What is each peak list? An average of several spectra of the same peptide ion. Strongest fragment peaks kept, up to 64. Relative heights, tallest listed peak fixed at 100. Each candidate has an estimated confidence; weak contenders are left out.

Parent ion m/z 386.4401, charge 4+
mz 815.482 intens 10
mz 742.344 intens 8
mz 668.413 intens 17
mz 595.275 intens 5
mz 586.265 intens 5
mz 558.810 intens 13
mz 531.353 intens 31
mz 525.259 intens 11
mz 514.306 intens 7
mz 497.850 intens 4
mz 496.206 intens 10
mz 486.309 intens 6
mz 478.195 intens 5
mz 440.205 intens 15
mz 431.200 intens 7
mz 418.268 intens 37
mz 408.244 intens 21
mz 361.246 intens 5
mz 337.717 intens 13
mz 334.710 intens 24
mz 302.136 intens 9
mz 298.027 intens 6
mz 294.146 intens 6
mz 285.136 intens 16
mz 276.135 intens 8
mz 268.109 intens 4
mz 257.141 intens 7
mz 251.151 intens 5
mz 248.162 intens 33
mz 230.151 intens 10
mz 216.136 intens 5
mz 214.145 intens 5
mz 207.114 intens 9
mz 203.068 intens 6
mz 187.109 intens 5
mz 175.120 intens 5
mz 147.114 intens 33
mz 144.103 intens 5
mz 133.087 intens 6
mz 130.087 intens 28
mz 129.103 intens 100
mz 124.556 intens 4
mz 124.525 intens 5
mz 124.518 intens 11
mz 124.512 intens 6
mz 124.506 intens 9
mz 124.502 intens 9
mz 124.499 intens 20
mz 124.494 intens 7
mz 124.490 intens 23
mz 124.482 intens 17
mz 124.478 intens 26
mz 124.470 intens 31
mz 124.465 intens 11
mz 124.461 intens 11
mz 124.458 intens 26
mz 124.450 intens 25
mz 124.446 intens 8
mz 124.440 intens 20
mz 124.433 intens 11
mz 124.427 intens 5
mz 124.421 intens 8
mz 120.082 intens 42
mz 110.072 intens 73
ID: MS[Phospho]KSDVFHLGLTK (prob. 75%); MSKS[Phospho]DVFHLGLTK (prob. 25%)
The site of the modification is ambiguous.
Species: Escherichia coli
Annotated peaks, taking the likeliest candidate: 147.114 = y1, 248.162 = y2, 361.246 = y3, 418.268 = y4, 531.353 = y5, 668.413 = y6, 334.710 = y6^2, 815.482 = y7, 408.244 = y7^2, 558.810 = y10^2, 129.103 = y1-H2O, 130.087 = y1-NH3, 230.151 = y2-H2O, 302.136 = int SDV, 110.072 = imm. H, 120.082 = imm. F

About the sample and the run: Sample origin: Escherichia coli. Acquired with HCD fragmentation.